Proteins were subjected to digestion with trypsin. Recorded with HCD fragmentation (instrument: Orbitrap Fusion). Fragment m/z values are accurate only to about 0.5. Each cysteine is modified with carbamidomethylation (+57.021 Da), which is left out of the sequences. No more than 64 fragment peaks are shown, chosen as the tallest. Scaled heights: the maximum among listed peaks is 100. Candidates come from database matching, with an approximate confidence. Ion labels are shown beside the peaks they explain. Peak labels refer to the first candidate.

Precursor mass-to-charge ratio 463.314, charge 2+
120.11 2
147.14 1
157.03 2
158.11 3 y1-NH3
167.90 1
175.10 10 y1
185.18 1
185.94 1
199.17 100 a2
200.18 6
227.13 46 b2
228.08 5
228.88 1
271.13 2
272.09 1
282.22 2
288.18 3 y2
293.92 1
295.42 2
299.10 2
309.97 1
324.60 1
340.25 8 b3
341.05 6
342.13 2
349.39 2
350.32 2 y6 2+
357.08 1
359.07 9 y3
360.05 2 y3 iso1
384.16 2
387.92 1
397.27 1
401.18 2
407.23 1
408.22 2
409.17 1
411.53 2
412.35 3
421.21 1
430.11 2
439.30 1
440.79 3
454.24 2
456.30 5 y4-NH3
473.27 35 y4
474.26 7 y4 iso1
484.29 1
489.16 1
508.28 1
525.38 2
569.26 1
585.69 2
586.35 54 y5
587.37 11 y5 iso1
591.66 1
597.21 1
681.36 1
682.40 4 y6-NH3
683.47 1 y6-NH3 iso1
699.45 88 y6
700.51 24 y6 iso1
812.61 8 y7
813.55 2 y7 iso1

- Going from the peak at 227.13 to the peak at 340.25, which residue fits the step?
  Delta = 113.12; match: leucine or isoleucine (L/I) (residue mass 113.08).

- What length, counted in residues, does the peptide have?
  8 residues in total.

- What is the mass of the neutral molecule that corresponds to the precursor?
  Using (m/z − 1.00728) × 2, the mass is 924.613 Da.

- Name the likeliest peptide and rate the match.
  LLLLNALR 99%